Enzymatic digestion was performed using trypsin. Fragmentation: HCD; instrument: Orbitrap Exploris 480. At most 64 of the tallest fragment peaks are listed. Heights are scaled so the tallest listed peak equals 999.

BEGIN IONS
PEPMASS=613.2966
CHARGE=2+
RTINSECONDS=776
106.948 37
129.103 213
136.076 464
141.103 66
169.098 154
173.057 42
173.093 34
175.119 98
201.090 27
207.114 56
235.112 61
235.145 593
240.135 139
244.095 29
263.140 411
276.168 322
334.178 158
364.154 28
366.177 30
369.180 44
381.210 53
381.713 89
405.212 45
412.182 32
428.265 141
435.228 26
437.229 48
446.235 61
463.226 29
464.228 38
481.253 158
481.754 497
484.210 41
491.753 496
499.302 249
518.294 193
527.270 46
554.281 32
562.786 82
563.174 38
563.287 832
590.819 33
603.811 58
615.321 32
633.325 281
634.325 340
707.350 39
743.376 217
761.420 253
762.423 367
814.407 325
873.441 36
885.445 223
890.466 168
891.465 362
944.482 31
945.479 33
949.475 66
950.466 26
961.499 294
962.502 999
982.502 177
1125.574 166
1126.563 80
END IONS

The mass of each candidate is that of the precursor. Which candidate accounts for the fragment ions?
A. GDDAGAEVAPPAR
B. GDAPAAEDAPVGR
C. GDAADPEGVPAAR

Best fit: B

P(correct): 99%
Labelled peaks: 173.057 = b2; 175.119 = y1; 244.095 = b3; 412.182 = b5; 428.265 = y4; 491.753 = y10(2+); 499.302 = y5; 527.270 = y11(2+); 743.376 = y7; 814.407 = y8; 885.445 = y9; 982.502 = y10
Further peaks fit a co-eluting peptide: VYAEKDIETR/2 at m/z 612.32, with 263.140 = b2; 276.168 = y2; 334.178 = b3; 405.212 = y3; 518.294 = y4; 633.325 = y5; 761.420 = y6; 890.466 = y7; 961.499 = y8